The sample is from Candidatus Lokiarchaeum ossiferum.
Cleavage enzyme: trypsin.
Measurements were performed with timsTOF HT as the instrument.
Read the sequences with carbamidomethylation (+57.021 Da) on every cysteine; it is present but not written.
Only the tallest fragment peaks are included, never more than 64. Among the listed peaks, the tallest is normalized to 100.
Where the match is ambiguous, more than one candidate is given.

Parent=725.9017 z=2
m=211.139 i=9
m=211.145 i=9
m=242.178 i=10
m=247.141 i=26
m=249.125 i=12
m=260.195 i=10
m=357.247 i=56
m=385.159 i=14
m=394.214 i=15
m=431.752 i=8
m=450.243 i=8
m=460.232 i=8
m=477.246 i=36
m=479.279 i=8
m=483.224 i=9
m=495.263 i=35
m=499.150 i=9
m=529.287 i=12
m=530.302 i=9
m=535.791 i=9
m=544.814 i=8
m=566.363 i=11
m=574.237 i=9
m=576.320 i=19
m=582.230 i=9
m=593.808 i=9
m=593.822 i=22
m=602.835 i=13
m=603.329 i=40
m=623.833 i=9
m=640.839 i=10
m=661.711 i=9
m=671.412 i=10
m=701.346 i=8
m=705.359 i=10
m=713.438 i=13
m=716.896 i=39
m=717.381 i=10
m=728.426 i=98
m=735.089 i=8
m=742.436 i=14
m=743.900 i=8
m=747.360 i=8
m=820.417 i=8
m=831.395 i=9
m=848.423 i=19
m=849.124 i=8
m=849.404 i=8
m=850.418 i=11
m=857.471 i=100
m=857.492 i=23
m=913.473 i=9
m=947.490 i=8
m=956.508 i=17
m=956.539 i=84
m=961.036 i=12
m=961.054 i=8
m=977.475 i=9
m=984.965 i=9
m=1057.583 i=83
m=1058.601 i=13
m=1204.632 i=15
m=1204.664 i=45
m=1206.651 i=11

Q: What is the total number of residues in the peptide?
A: Length: 14 residues.

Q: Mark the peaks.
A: 260.195 -> y2+ +LK, 357.247 -> y3+ +P, 671.412 -> y7+, 728.426 -> y8+ +G, 857.471 -> y9+ +E, 956.539 -> y10+ +V, 1057.583 -> y11+ +T, 1204.664 -> y12+ +F, 602.835 -> y12++, 247.141 -> b2+ +FV, 394.214 -> b3+ +F, 495.263 -> b4+ +T, 593.822 -> y12-H2O++, 477.246 -> b4-H2O+, 576.320 -> b5-H2O+, 705.359 -> b6-H2O+, 849.404 -> b8-H2O+, 977.475 -> b10-H2O+, 716.896 -> parent-H2O++, 717.381 -> parent-NH3++, 211.145 -> internal PL, 249.125 -> internal FT

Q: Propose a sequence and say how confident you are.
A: FVFTVEGSGAVPLK
Reliability: high, 99%

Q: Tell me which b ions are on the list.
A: b2, b3 and b4.